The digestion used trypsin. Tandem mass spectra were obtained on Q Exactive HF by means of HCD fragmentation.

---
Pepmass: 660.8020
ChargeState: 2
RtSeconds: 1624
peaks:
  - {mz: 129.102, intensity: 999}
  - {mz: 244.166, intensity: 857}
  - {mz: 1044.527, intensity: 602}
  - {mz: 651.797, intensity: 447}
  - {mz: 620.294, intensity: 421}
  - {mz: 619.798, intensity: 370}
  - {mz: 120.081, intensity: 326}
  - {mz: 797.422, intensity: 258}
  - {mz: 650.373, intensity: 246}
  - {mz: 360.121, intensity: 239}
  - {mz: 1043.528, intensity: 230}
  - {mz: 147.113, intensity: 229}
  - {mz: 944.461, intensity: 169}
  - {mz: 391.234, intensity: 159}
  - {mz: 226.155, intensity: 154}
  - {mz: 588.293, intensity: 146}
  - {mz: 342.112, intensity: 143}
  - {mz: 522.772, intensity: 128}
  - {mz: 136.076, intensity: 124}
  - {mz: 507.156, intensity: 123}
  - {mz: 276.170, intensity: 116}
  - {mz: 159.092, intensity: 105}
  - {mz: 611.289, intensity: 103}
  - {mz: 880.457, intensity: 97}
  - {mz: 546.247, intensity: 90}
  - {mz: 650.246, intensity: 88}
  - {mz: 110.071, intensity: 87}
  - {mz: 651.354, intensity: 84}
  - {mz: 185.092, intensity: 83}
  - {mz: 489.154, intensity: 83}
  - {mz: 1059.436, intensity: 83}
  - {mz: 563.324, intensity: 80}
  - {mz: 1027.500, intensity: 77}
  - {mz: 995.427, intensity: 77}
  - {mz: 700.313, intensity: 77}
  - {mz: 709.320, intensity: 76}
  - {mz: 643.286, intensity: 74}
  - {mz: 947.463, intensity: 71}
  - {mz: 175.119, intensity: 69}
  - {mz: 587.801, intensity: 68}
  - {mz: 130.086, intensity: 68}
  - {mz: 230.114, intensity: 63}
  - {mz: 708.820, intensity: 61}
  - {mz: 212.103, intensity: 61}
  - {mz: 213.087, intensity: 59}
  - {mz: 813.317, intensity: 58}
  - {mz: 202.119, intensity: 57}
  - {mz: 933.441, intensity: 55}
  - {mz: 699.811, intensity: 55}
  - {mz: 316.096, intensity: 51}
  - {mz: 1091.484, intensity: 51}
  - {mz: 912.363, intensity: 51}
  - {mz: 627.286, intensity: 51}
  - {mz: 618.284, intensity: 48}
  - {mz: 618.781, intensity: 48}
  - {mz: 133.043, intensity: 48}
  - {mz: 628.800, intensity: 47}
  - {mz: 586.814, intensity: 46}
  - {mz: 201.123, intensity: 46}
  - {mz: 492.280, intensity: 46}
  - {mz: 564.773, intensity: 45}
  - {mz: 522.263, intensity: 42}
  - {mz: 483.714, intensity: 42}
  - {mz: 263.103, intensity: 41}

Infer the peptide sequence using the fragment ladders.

In neutral form, the 2+ precursor at m/z 660.8020 has a mass of 1319.589 Da.

y series, read from the C-terminus, beginning at water plus a proton (19.018):
y1 147.113: +128.095 = K
y2 244.166: +97.053 = P
y3 391.234: +147.068 = F
y4 492.280: +101.046 = T
y5 563.324: +71.044 = A
y7 797.422: +234.098 = tentatively A + Y, or F + S, or H + P, order unknown
y8 944.461: +147.039 = M(+15.99)
y9 1091.484: +147.023 = M(+15.99)
The last y ion falls 229.11 short of MH+, which corresponds to tentatively Q + T, order unknown

From these steps alone: [229.11 Da]M[+15.9949]M[+15.9949][234.098 Da]ATFPK.

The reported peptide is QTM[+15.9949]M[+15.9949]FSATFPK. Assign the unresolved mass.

229.11 = QT (calculated 229.106)
234.098 = FS (calculated 234.100)
Whole peptide: calculated 1319.589 Da, measured 1319.589.

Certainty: 0.99
Interpreted peaks: y1-H2O at 129.102, y2 at 244.166, prec-H2O++ at 651.797, immonium F at 120.081, y7 at 797.422, b3-NH3 at 360.121, y1 at 147.113, y8 at 944.461, y3 at 391.234, y2-H2O at 226.155, b4-NH3 at 507.156, y8-CH4SO at 880.457, y9++ at 546.247, b9-H2O at 1059.436, y5 at 563.324, y1-NH3 at 130.086, b2 at 230.114, b2-H2O at 212.103, b2-NH3 at 213.087, a2 at 202.119, y9 at 1091.484, b8-H2O at 912.363, prec-CH4SO++ at 628.800, y4 at 492.280